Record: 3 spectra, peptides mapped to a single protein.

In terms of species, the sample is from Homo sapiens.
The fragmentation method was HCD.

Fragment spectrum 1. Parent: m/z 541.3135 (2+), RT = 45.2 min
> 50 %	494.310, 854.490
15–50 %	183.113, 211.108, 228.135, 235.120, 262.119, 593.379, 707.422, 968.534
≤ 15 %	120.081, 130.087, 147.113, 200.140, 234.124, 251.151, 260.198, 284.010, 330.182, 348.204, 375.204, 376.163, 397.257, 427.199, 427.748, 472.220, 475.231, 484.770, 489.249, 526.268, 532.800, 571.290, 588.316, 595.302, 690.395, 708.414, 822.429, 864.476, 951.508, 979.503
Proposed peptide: LNFNVPHIK
Estimated confidence: firm
Peak labels:
- Imm-F, 120.08
- y1-NH3, 130.09
- y1, 147.11
- a2, 200.14
- b2-NH3, 211.11
- b2, 228.14
- NF-CO internal, 234.12
- PH internal, 235.12
- HI internal, 251.15
- y2, 260.20
- NF internal, 262.12
- PHI internal, 348.20
- b3, 375.20
- NFN internal, 376.16
- y3, 397.26
- y7++, 427.75
- b4-NH3, 472.22
- NFNV internal, 475.23
- y8++, 484.77
- b4, 489.25
- y4, 494.31
- p-NH3++, 532.80
- b5-NH3, 571.29
- b5, 588.32
- y5, 593.38
- y6-NH3, 690.40
- y6, 707.42
- b7, 822.43
- y7, 854.49
- y8-NH3, 951.51
- y8, 968.53

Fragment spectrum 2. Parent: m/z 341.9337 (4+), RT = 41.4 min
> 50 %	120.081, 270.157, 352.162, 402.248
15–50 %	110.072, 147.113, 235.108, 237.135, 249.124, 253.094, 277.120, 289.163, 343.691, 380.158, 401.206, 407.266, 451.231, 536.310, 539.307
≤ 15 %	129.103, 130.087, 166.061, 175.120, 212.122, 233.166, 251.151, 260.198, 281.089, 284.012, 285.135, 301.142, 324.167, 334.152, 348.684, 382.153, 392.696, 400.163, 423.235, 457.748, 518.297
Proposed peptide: VHDVLDFHLNR
Estimated confidence: firm
Peak labels:
- Imm-H, 110.07
- Imm-F, 120.08
- y1, 175.12
- b2, 237.14
- HL internal, 251.15
- HD internal, 253.09
- y4++, 270.16
- FH internal, 285.14
- y2, 289.16
- a3, 324.17
- b3-H2O, 334.15
- y5++, 343.69
- b3, 352.16
- y6-NH3++, 392.70
- DFH internal, 400.16
- y6++, 401.21
- y3, 402.25
- a4, 423.24
- b4, 451.23
- y7++, 457.75
- y4, 539.31

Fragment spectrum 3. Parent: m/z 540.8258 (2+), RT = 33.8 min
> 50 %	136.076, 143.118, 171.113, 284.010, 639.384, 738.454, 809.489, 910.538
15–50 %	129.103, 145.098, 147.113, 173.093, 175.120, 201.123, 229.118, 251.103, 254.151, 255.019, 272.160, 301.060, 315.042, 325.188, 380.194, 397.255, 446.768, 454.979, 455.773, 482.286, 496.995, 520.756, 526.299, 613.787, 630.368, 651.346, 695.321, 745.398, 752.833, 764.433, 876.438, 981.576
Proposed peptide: VATAVLEHIK
Estimated confidence: firm
Peak labels:
- y1-H2O, 129.10
- a2, 143.12
- AT-CO internal, 145.10
- y1, 147.11
- b2, 171.11
- AT internal, 173.09
- b3-H2O, 254.15
- b3, 272.16
- b4-H2O, 325.19
- LEH internal, 380.19
- y3, 397.26
- y8-H2O++, 446.77
- y8++, 455.77
- y9-H2O++, 482.29
- y4, 526.30
- y5, 639.38
- y6, 738.45
- y7, 809.49
- y8, 910.54
- y9, 981.58

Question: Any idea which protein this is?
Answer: Sec1 family domain-containing protein 1 (SCFD1, Q8WVM8).

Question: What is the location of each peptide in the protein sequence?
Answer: LNFNVPHIK (27-35), VHDVLDFHLNR (281-291), VATAVLEHIK (405-414).

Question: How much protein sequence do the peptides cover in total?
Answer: The sequence coverage is 30 of 642 residues, equal to 5%.